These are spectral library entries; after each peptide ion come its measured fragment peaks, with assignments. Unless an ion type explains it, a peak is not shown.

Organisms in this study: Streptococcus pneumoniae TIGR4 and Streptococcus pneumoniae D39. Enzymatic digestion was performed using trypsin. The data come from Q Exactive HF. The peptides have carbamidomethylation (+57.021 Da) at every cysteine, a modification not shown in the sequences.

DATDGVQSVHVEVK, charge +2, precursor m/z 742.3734
> 110.072 19 immonium H
> 130.085 28 y1-NH3
> 147.112 52 y1
> 159.077 100 a2
> 187.071 89 b2
> 217.081 23 int(TD)
> 237.134 32 int(VH)
> 246.181 51 y2
> 270.108 19 b3-H2O
> 274.102 39 int(TDG)
> 288.117 22 b3
> 324.165 25 int(SVH)
> 348.166 20 int(HVE-H2O)
> 357.214 40 y3-H2O
> 366.180 18 int(HVE)
> 375.227 28 y3
> 442.153 28 b5-H2O
> 460.168 28 b5
> 474.293 37 y4
> 541.230 15 b6-H2O
> 611.353 69 y5
> 710.419 16 y6
> 797.448 65 y7
> 907.498 22 y8-H2O
> 908.483 55 y8-NH3
> 925.507 60 y8
> 1081.595 40 y10
> 1196.625 21 y11
Match probability: 99%

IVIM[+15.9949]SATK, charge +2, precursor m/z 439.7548
> 72.081 29 immonium V
> 74.061 7 immonium T
> 84.081 13 immonium K-NH3
> 86.097 100 immonium L/I
> 129.103 11 y1-H2O
> 130.087 7 y1-NH3
> 147.113 9 y1
> 185.164 57 a2
> 213.161 14 b2
> 248.162 5 y2
> 261.126 4 int(IM[+15.9949])
> 319.198 4 y3
> 406.229 9 y4
> 489.270 5 y5-CH4SO
> 553.265 4 y5
> 666.348 7 y6
Match probability: 99%

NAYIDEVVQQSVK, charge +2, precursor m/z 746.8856
> 136.076 100 immonium Y
> 137.078 9 immonium Y iso1
> 147.113 20 y1
> 158.092 43 a2
> 186.086 32 b2
> 245.077 13 int(DE)
> 331.138 15 b3-H2O
> 332.123 34 b3-NH3
> 333.208 12 y3
> 344.145 17 int(DEV)
> 349.149 59 b3
> 445.199 14 b4-NH3
> 461.268 15 y4
> 572.293 16 y5-NH3
> 688.383 23 y6
> 787.455 12 y7
> 904.457 12 b8
> 1031.535 33 y9
> 1144.607 17 y10
Match probability: 99%

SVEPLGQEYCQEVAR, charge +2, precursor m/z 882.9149
> 159.113 78 a2
> 175.120 15 y1
> 183.149 48 int(PL-CO)
> 186.089 7 int(GQ)
> 187.107 44 b2
> 211.145 21 int(PL)
> 227.105 8 int(EP)
> 246.156 11 y2
> 268.165 11 int(PLG)
> 299.170 6 int(LGQ)
> 345.227 13 y3
> 474.271 17 y4
> 525.273 7 int(PLGQE)
> 602.321 15 y5
> 725.347 28 y12++
> 762.365 33 y6
> 925.423 63 y7
> 1054.463 48 y8
> 1182.514 19 y9
> 1222.497 12 y10-NH3
> 1239.547 100 y10
> 1352.636 19 y11
> 1449.675 48 y12
Match probability: 99%